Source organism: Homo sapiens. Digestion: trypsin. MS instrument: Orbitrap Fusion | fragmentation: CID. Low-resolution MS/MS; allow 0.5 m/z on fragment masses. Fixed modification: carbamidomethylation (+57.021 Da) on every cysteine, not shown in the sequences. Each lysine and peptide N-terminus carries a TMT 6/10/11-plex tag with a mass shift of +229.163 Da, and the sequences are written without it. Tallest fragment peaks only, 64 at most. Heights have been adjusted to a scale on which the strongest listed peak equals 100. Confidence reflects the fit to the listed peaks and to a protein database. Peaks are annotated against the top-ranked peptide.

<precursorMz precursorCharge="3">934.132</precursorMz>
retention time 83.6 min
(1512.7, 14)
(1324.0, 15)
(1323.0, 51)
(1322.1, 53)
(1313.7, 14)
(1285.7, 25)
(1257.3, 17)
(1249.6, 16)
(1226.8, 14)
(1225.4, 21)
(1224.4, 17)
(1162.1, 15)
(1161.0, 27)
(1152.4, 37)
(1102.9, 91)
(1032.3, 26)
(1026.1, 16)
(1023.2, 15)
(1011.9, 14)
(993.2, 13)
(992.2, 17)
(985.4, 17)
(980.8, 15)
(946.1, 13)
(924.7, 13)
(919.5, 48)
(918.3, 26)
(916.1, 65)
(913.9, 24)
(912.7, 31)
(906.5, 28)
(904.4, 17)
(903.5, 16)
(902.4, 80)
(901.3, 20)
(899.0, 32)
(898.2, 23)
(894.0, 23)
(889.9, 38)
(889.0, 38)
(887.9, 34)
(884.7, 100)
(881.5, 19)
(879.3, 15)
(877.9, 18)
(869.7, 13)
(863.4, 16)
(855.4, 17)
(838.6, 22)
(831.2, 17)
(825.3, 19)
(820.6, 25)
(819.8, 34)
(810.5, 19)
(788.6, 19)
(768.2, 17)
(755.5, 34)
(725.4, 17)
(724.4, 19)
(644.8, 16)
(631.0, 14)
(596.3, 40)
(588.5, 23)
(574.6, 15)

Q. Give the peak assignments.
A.
  1152.4 y10+
  1512.7 y13+ +CSI
  588.5 b6++
  644.8 b7++ +I
  825.3 b10++ +CSI
  1011.9 b13++ +ENM
  1226.8 b17++
  1313.7 b19++ +SS
  755.5 b3-H2O+

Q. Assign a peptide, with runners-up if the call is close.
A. KVSQNCICSIENMENVSSSR 99%

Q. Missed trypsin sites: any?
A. It contains 1, located after K1.